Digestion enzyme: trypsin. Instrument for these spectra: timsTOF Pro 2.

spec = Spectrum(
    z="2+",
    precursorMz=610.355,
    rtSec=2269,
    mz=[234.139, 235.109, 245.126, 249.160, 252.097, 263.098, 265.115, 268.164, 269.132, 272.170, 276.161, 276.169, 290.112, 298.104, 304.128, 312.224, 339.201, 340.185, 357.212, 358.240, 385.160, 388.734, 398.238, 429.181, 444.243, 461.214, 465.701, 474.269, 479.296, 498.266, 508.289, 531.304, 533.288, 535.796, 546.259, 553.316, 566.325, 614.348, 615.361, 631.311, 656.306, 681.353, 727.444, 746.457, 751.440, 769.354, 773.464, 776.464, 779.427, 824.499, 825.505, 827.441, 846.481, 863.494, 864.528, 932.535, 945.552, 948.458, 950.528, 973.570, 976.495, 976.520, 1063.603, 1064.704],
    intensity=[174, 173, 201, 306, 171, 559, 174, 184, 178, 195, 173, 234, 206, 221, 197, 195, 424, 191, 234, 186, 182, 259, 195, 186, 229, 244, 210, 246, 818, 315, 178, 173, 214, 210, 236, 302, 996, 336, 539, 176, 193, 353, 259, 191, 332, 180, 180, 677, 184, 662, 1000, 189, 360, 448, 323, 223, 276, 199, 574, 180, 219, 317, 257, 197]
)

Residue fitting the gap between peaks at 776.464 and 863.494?
Observed 87.030, residue mass 87.032, matched to serine (S).

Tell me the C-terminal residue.
L/I, leucine or isoleucine.

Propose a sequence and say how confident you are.
GVLSSPLSPLHL
P(correct): 99%

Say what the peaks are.
479.296 = y4; 566.325 = y5; 776.464 = y7; 388.734 = y7++; 863.494 = y8; 950.528 = y9; 1063.603 = y10; 357.212 = b4; 444.243 = b5; 339.201 = b4-H2O; 535.796 = b11-H2O++

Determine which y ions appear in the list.
y4, y5, y7, y8, y9 and y10.

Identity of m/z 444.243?
Assignment for m/z 444.243: b5, i.e. the first 5 residues (GVLSS), charge 1+.

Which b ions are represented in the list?
b4 and b5.

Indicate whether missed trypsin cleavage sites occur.
No missed sites.